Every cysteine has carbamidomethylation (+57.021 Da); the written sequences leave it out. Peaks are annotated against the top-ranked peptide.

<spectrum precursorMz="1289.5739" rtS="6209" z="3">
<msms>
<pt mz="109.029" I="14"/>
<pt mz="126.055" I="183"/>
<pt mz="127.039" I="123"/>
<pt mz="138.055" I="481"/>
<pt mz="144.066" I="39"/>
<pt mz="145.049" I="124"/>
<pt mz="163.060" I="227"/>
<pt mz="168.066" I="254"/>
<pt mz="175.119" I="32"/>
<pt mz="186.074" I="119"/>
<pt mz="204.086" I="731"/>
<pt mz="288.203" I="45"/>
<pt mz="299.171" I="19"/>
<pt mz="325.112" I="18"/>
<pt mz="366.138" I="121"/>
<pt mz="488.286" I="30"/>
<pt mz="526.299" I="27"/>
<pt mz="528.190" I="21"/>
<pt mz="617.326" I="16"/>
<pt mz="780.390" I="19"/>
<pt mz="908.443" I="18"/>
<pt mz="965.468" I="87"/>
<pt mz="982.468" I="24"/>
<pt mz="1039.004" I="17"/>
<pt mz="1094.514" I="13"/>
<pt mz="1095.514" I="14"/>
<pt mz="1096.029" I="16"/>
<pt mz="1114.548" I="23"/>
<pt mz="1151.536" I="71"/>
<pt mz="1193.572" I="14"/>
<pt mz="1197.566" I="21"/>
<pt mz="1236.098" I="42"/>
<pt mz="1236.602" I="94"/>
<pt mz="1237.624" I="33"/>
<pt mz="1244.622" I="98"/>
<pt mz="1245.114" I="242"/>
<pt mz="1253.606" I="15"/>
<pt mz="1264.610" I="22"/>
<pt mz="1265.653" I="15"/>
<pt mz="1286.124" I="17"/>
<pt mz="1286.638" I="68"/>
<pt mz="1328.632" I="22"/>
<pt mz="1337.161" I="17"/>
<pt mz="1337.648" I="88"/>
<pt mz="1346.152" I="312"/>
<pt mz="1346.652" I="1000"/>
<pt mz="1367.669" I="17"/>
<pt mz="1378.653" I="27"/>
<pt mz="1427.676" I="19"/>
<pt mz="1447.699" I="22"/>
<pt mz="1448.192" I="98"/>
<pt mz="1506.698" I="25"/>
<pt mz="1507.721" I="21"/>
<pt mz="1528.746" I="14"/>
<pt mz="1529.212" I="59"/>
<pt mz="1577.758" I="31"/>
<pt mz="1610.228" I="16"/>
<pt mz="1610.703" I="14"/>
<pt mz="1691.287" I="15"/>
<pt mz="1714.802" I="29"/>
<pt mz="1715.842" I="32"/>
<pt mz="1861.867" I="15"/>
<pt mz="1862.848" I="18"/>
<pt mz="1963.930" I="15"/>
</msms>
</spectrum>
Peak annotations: oxonium HexNAc 204.09, oxonium HexNAc fragment 138.06, Y1++ 1346.15, oxonium HexNAc-2H2O 168.07, Y0++ isotope 1245.11, oxonium HexHexNAc 366.14, oxonium HexNAc-H2O 186.07, Y0++ 1244.62, y9 965.47, y11 1151.54, y2 288.20, oxonium HexNAc fragment 144.07, y1 175.12, y15 1577.76, y4 488.29, y16 1714.80, y13 1378.65, b5 526.30, y14 1506.70, Y2++ 1447.70, y12 1264.61, oxonium Hex2HexNAc 528.19, y6 780.39, b3 299.17, y8 908.44, y5 617.33, y17 1861.87, y20++ 1095.51, Y3++ 1528.75, y10 1094.51
Best candidate: NALN(HexNAc2Hex6)LTFHAQNLGEGGAYEAELR - 90%
Modified residues: an N-glycan of composition HexNAc2Hex6 on N4
Molecular formula: C160H252N34O76
Calculated monoisotopic mass: 3865.6899 Da
Source protein: Integrin alpha-5 (Itga5, P11688)
Location: 675-697
Protein's organism: Mus musculus
Order not shown by the fragments: N1-L3, N4-L5, G16-A17, A20-E21

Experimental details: Origin (species): Mus musculus. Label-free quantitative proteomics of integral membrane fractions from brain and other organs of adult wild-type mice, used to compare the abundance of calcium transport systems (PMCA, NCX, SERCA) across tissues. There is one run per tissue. Conditions of this sample: genotype: wild type; material: bladder; extract: integral membrane fraction (carbonate-extracted); time: adult. The protein sample was treated with trypsin for digestion.